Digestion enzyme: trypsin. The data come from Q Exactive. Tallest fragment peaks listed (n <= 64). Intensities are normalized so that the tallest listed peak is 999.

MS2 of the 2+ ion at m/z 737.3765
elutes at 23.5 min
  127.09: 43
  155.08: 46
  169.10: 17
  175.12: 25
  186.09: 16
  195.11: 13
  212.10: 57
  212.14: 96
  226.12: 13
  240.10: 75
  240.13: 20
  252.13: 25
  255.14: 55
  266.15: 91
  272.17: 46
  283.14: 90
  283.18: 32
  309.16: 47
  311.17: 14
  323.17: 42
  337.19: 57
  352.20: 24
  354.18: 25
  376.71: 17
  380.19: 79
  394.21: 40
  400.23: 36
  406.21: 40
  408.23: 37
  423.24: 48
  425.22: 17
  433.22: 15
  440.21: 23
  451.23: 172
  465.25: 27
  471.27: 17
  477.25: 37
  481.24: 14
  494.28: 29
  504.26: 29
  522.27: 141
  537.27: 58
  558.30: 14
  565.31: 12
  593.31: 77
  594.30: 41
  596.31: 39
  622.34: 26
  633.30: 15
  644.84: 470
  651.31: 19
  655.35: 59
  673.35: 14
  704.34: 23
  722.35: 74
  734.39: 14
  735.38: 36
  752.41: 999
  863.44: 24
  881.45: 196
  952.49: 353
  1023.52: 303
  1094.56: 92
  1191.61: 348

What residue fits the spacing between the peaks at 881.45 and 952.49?
The interval measures 71.04 and matches alanine (A), residue mass 71.04.

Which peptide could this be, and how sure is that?
AGGPPAAAEPPSAGAPR
Assignment confidence: 0.99
Close rivals: none close

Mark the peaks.
ion	m/z
y1	175.12
y2	272.17
y4	400.23
y5	471.27
y6	558.30
y7	655.35
y8	752.41
y8 2+	376.71
y9	881.45
y10	952.49
y11	1023.52
y12	1094.56
y13	1191.61
y13 2+	596.31
y14 2+	644.84
y15 2+	673.35
b3	186.09
b4	283.14
b5	380.19
b6	451.23
b7	522.27
b8	593.31
b9	722.35
y2-NH3	255.14
y8-H2O	734.39
y8-NH3	735.38
y9-H2O	863.44
b6-H2O	433.22
b7-H2O	504.26
b9-H2O	704.34
a5	352.20
a6	423.24
a7	494.28
a8	565.31
GP-CO internal	127.09
GP internal	155.08
PA internal	169.10
PP internal	195.11
GGP internal	212.10
GAP internal	226.12
PAA internal	240.13
GPP internal	252.13
PPA internal	266.15
GGPP internal	309.16
PAAA internal	311.17
GPPA internal	323.17
PPAA internal	337.19
PPAAA internal	408.23
PAAAE internal	440.21
PPSAGA internal	481.24
PPAAAE internal	537.27

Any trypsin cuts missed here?
No.

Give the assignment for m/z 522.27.
What appears at m/z 522.27 is b7, namely the first 7 residues (AGGPPAA), charge 1+.

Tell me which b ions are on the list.
b3, b4, b5, b6, b7, b8 and b9.

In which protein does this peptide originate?
Transcription termination/antitermination protein NusA (nusA, Q0RDS2), residues 326 to 342.